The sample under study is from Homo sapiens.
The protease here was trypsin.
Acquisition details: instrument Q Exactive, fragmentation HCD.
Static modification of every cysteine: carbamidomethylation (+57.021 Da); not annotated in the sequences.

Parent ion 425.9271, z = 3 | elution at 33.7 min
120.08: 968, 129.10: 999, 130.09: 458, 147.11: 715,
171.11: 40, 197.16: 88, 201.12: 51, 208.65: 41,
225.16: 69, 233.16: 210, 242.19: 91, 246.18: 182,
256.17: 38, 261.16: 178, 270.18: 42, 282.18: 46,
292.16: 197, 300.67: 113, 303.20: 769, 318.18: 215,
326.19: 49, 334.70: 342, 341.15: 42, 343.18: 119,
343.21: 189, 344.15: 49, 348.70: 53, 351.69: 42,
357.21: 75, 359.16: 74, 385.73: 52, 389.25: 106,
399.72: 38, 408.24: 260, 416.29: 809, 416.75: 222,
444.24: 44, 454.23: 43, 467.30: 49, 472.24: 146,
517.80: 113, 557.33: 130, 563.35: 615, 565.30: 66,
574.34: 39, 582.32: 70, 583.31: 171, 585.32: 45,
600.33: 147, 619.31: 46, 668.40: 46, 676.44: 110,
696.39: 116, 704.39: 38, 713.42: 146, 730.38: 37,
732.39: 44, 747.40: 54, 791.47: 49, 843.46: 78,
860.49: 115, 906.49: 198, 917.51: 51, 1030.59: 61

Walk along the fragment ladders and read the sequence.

The uncharged mass of the precursor at m/z 425.9271 (3+) is 1274.759 Da.

y ladder, starting at 19.018 for water plus a proton, read from the C-terminus:
y1 147.11: +128.09 = K
y2 246.18: +99.07 = V
y3 303.20: +57.02 = G
y4 416.29: +113.09 = L/I
y5 563.35: +147.06 = F
y6 676.44: +113.09 = L/I
y7 791.47: +115.03 = D
y8 906.49: +115.02 = D
MH+ exceeds the last y ion by 369.28, corresponding to a gap of unknown composition

Stepping through the b ions from the N-terminus, beginning from a proton (1.007):
b2 242.19: +241.18 = perhaps K + L/I (order unknown)
b(n) 600.33: +358.14 = a gap of unknown composition
b(n) 713.42: +113.09 = L/I
b(n) 860.49: +147.07 = F
b(n) 1030.59: +170.10 = perhaps A + V, or G + L/I (order unknown)
Between the last b ion and the whole peptide (MH+ - H2O): 227.17 = perhaps K + V (order unknown)

Given the precursor mass, the b ion at 242.19 and the y ion at 906.49 break bonds that are 128.09 apart: K

From these steps alone: {241.18}KDDLFLGVK. L = Leu or Ile.

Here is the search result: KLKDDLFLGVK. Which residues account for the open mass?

241.18 = KL (calculated 241.179)
Its calculated mass is 1274.760 Da, and the precursor gives 1274.759.

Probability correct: 99%
Marked peaks: immonium F 120.08; y1-H2O 129.10; y1-NH3 130.09; y1 147.11; internal LG 171.11; y4 2+ 208.65; b2-NH3 225.16; internal LF-CO 233.16; b2 242.19; y2 246.18; internal LF 261.16; internal LGV 270.18; y5 2+ 282.18; b5-NH3 2+ 292.16; b5 2+ 300.67; y3 303.20; internal FLG 318.18; internal DDL 344.15; b6-NH3 2+ 348.70; b6 2+ 357.21; internal KDD 359.16; y4 416.29; b4-H2O 467.30; internal LKDD 472.24; y9 2+ 517.80; y5 563.35; y10 2+ 574.34; b5-H2O 582.32; b5-NH3 583.31; b5 600.33; y6 676.44; b6-NH3 696.39; b6 713.42; y7 791.47; b7-NH3 843.46; b7 860.49; y8 906.49; b9 1030.59